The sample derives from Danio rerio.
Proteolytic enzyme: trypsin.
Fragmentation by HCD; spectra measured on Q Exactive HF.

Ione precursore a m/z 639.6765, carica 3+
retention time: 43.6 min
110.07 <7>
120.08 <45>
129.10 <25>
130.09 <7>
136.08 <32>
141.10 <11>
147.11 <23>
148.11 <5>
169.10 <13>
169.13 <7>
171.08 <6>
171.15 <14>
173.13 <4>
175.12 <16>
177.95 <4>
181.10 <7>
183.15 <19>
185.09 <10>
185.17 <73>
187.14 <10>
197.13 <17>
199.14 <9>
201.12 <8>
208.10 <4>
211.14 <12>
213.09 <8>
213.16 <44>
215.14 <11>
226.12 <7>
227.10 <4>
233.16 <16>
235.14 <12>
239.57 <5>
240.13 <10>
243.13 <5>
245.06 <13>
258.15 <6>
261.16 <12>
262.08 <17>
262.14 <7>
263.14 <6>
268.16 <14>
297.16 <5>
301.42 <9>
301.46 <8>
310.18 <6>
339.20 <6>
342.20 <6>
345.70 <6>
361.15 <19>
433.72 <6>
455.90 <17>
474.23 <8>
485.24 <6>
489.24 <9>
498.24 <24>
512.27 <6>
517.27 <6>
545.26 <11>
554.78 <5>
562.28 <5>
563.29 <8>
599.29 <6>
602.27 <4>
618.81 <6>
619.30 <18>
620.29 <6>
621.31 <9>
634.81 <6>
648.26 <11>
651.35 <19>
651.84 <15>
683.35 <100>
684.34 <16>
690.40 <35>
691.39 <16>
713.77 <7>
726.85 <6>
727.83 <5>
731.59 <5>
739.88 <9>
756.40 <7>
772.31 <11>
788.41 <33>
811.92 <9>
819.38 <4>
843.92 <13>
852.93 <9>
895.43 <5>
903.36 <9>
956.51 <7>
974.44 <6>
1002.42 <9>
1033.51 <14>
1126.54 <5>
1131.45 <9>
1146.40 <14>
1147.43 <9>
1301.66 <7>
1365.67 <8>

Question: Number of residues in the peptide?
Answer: The peptide has 17 residues.

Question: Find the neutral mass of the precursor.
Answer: Applying (m/z − 1.00728) × 3 yields 1916.008 Da.

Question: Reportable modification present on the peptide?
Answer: Modified: yes (oxidation on M9).

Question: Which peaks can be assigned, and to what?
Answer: y1 +K = 147.11 | y2 +Y = 310.18 | y4 +TT = 512.27 | y9 = 1126.54 | y10++ +A = 599.29 | y11++ +A = 634.81 | y12 +P = 1365.67 | y12++ = 683.35 | y13++ +L = 739.88 | y14++ +P = 788.41 | y15++ +E = 852.93 | b2 +VI = 213.16 | b3 +E = 342.20 | y1-H2O = 129.10 | y1-NH3 = 130.09 | y9-H2O++ = 554.78 | y15-H2O++ = 843.92 | a2 = 185.17 | internal PAA = 240.13 | Imm-Y = 136.08 | y1 isotope = 148.11

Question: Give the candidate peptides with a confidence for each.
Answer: VIEPLPAAM(+15.99)VRPDTTYK
Conf.: near certain, 99%
Not ruled out: none close

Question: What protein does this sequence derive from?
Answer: ferroxidase (cp, Q7ZU12), residues 514 to 530.

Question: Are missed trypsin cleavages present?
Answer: No missed cleavages.